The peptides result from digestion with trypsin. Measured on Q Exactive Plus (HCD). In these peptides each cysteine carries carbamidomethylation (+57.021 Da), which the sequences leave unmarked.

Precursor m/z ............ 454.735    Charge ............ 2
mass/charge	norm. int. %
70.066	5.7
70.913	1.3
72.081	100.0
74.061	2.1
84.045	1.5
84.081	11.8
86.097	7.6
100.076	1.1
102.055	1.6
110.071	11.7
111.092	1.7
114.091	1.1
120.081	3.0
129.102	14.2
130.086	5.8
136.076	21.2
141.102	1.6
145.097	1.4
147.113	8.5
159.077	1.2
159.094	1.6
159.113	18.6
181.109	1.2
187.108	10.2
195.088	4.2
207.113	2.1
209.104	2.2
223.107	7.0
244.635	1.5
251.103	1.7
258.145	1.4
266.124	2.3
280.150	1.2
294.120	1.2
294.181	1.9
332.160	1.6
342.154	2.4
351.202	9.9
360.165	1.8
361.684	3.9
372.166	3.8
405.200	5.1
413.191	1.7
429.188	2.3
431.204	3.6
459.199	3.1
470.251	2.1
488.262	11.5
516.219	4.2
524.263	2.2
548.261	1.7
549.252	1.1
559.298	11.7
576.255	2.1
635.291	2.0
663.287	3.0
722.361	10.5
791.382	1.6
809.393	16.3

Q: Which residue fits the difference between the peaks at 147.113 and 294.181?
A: Spacing 147.068 -> phenylalanine (F), residue mass 147.068.

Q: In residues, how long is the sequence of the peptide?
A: 8 residues long.

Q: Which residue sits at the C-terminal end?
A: K, lysine.

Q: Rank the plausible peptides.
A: VSYAHGFK
Confidence in the match: near certain, 99%

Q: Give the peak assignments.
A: 147.113 -> y1, 294.181 -> y2, 351.202 -> y3, 488.262 -> y4, 244.635 -> y4^2, 559.298 -> y5, 280.150 -> y5^2, 722.361 -> y6, 361.684 -> y6^2, 809.393 -> y7, 405.200 -> y7^2, 187.108 -> b2, 129.102 -> y1-H2O, 130.086 -> y1-NH3, 470.251 -> y4-H2O, 791.382 -> y7-H2O, 332.160 -> b3-H2O, 159.113 -> a2, 181.109 -> int. AH-CO, 195.088 -> int. HG, 209.104 -> int. AH, 223.107 -> int. SY-CO, 251.103 -> int. SY, 266.124 -> int. AHG, 342.154 -> int. HGF, 372.166 -> int. YAH, 413.191 -> int. AHGF, 429.188 -> int. YAHG, 459.199 -> int. SYAH, 72.081 -> imm. V, 84.081 -> imm. K-NH3, 110.071 -> imm. H, 120.081 -> imm. F, 136.076 -> imm. Y

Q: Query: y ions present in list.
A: y1, y2, y3, y4, y5, y6 and y7.

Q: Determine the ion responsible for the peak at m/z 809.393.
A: What appears at m/z 809.393 is y7, namely the last 7 residues (SYAHGFK), charge 1+.